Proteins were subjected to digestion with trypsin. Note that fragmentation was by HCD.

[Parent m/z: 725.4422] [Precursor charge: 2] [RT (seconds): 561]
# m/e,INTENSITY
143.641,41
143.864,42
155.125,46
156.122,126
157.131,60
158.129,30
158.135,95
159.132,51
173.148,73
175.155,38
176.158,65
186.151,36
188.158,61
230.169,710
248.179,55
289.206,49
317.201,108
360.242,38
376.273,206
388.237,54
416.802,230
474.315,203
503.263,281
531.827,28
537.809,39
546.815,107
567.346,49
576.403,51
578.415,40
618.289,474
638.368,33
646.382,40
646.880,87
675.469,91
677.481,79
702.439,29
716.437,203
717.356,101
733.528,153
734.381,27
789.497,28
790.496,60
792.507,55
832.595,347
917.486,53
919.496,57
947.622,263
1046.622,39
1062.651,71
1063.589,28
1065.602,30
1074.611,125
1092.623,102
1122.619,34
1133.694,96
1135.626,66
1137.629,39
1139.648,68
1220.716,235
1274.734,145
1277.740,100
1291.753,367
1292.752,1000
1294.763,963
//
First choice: [TMT6plex]-SADDVK[TMT6plex]K[TMT6plex]
Confidence: 99%
Chemical formula: C55[13C]12H115N12[15N]3O19 | Theoretical neutral mass: 1448.8807 Da | Precursor error: -7.5 ppm | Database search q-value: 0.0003
Assignments:
| m/z | ion |
|---|---|
| 230.17 | tag ion |
| 289.21 | a1 |
| 317.20 | b1 |
| 360.24 | a2 |
| 376.27 | y1 |
| 388.24 | b2 |
| 474.32 | y4²⁺ |
| 503.26 | b3 |
| 531.83 | y5²⁺ |
| 537.81 | b6²⁺ |
| 567.35 | y6²⁺ |
| 618.29 | b4 |
| 716.44 | precursor-H2O²⁺ |
| 717.36 | b5 |
| 733.53 | y2 |
| 832.60 | y3 |
| 947.62 | y4 |
| 1046.62 | a6 |
| 1062.65 | y5 |
| 1074.61 | b6 |
| 1133.69 | y6 |